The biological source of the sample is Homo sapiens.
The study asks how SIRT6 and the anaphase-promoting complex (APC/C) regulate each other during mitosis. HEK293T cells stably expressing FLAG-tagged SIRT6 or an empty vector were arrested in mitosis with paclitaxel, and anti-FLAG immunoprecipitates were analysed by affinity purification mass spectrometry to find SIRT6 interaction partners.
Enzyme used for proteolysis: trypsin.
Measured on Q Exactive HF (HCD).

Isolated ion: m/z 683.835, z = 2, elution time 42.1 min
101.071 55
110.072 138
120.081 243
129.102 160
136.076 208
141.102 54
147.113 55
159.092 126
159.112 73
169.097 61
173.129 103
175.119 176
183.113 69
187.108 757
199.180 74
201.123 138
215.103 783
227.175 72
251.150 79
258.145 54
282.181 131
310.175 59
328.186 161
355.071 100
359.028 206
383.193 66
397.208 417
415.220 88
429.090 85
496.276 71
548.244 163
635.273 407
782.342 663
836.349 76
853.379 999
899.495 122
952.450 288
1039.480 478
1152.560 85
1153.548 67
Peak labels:
120.081,imm(F)
173.129,int. LS-CO
175.119,y1
183.113,int. LS-H2O
187.108,a2
201.123,int. LS
215.103,b2
258.145,int. SVA
310.175,b3-H2O
328.186,b3
397.208,b4-H2O
415.220,b4
496.276,b5-H2O
548.244,y4
635.273,y5
782.342,y6
836.349,y7-NH3
853.379,y7
952.450,y8
1039.480,y9
1152.560,y10
Possible identities:
  DVLSVAFSSD[Carbamidomethyl]NR: 70%